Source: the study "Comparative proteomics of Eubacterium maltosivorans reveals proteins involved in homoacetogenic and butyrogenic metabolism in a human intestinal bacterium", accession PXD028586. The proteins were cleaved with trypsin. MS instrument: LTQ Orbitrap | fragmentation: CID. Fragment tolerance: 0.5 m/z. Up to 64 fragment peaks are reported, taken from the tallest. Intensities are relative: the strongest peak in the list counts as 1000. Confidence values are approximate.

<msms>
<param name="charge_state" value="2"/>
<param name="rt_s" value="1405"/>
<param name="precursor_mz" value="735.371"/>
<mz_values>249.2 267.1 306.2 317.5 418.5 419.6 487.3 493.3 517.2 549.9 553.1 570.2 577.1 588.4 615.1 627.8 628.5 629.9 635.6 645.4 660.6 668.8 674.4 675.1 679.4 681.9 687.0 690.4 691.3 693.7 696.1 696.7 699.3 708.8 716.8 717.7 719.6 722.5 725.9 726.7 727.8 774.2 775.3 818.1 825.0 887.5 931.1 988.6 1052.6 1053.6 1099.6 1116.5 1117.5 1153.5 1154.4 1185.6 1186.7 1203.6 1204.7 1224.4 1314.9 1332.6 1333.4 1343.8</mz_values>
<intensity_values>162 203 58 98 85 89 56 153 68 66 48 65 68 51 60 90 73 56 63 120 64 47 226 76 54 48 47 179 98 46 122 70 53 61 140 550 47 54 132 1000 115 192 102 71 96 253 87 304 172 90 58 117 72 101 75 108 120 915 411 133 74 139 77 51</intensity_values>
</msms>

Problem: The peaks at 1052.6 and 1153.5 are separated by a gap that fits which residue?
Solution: Gap: 100.9 | Match: threonine (T) | Residue mass: 101.0

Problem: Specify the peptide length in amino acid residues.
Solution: The peptide is 13 residues long.

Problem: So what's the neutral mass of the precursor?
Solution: The calculation (m/z − 1.00728) × 2 returns 1468.727 Da.

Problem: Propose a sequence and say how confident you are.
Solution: HESQTLEQVTAAR
Estimated confidence: 99%
Next best: n/a

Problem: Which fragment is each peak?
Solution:
517.2  y5
645.4  y6
774.2  y7
887.5  y8
988.6  y9
1116.5  y10
1203.6  y11
1332.6  y12
267.1  b2
696.1  b6
1052.6  b9
1153.5  b10
1224.4  b11
1099.6  y10-17
1185.6  y11-18
249.2  b2-18
679.4  b6-17
726.7  parent-18^2
775.3  y7 iso1
1053.6  b9 iso1
1117.5  y10 iso1
1154.4  b10 iso1
1204.7  y11 iso1